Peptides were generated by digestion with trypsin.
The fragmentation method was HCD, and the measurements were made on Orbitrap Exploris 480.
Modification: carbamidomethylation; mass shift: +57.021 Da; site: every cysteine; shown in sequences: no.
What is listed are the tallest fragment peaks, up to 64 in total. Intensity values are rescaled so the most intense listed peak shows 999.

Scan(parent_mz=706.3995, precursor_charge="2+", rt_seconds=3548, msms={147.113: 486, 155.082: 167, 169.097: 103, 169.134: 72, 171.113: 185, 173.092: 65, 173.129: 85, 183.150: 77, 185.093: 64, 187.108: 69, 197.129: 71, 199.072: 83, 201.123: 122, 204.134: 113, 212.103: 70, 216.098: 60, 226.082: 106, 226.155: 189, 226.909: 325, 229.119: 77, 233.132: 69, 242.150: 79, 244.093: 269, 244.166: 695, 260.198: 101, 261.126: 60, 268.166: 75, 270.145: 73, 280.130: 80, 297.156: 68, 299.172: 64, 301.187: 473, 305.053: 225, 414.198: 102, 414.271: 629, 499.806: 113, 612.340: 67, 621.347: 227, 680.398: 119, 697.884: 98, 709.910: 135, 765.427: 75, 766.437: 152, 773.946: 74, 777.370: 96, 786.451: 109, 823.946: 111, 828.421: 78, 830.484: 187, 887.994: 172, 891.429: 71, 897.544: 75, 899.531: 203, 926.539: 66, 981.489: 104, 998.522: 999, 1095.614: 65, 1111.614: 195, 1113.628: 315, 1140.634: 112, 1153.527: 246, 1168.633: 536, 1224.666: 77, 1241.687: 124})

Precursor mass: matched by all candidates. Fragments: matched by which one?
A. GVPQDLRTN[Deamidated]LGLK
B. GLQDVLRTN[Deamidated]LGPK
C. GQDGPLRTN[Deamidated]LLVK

B (GLQDVLRTN[Deamidated]LGPK). b and y ions matched: 2 for A, 16 for B and 1 for C.

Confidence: 99%
Ions assigned: [(998.522, "b9"), (244.166, "y2"), (414.271, "y4"), (1168.633, "b11"), (147.113, "y1"), (301.187, "y3"), (1113.628, "y10"), (244.093, "internal-QD"), (621.347, "y11^2+"), (899.531, "y8"), (1111.614, "b10"), (226.155, "y2-H2O"), (171.113, "b2"), (155.082, "internal-GP"), (1241.687, "y11"), (201.123, "internal-N[Deamidated]L-CO"), (499.806, "y9^2+"), (1140.634, "a11"), (786.451, "y7"), (414.198, "b4"), (697.884, "p-NH3^2+"), (242.150, "internal-LQ"), (229.119, "internal-N[Deamidated]L"), (1224.666, "y11-NH3"), (765.427, "b7-NH3"), (268.166, "internal-LGP"), (612.340, "y6-H2O"), (1095.614, "y10-H2O"), (299.172, "b3"), (216.098, "internal-QD-CO")]